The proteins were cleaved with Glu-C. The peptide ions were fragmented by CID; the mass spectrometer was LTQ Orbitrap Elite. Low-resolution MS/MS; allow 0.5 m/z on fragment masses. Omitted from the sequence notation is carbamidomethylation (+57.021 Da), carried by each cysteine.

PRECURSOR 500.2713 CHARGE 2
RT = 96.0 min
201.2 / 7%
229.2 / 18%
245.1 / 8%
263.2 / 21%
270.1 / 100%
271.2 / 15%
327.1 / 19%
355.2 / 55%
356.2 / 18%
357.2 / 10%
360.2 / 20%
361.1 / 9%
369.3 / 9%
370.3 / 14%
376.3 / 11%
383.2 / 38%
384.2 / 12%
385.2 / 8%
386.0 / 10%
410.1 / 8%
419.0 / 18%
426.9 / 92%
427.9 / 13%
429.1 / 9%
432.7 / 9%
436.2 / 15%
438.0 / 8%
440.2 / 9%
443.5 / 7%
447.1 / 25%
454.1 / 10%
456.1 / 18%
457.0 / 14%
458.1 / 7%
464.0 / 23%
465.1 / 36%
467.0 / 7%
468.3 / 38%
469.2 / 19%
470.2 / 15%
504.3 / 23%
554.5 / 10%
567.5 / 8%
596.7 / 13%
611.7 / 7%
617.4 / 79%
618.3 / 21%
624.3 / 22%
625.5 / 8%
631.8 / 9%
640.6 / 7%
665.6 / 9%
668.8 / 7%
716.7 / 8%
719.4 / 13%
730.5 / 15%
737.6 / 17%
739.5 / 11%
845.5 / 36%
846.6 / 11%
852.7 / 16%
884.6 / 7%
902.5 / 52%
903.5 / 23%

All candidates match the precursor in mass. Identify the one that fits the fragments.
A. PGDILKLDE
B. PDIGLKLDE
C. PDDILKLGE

A, peptide PGDILKLDE. How many b and y ions match? 14 for A, 11 for B and 4 for C.

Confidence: 0.99
Assigned peaks:
  263.2 y2+ +DE
  376.3 y3+ +L
  504.3 y4+ +K
  617.4 y5+ +L
  730.5 y6+ +I
  845.5 y7+ +D
  902.5 y8+ +G
  270.1 b3+ +PGD
  383.2 b4+ +I
  624.3 b6+ +LK
  737.6 b7+ +L
  426.9 b8++ +D
  245.1 y2-H2O+
  884.6 y8-H2O+
  719.4 b7-H2O+
  384.2 b4+ iso1
  618.3 y5+ iso1
  625.5 b6+ iso1
  846.6 y7+ iso1
  903.5 y8+ iso1